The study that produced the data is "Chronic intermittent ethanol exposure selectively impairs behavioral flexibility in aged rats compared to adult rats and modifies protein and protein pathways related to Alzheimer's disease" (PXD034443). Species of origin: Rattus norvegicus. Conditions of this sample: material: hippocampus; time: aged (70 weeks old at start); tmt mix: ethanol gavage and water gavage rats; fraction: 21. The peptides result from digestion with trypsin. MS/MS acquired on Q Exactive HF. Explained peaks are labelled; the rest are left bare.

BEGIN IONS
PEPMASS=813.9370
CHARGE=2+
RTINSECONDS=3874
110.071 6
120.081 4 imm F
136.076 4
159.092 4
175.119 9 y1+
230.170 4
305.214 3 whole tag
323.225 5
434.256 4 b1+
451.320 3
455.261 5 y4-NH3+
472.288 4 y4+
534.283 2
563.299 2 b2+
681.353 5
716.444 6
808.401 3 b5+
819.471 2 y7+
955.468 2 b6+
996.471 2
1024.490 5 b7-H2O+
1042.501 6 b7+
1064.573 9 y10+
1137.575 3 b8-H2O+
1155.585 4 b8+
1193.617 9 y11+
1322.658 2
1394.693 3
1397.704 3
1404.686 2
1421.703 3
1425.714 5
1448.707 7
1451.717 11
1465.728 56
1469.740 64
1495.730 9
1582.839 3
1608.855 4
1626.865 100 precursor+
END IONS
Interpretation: (+304.21)-EEGSTFSLPTVR [near certain, 99%]
Elemental formula: C65[13C]7H116N16[15N]2O24 | Theoretical neutral mass: 1625.8585 Da | Precursor error: +0.6 ppm | Backbone bonds with an ion: 7 of 11 | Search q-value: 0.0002 | From protein: Zinc phosphodiesterase ELAC protein 2 (Elac2, Q8CGS5) | Residues whose order the peaks leave open: G3-T5, P9-V11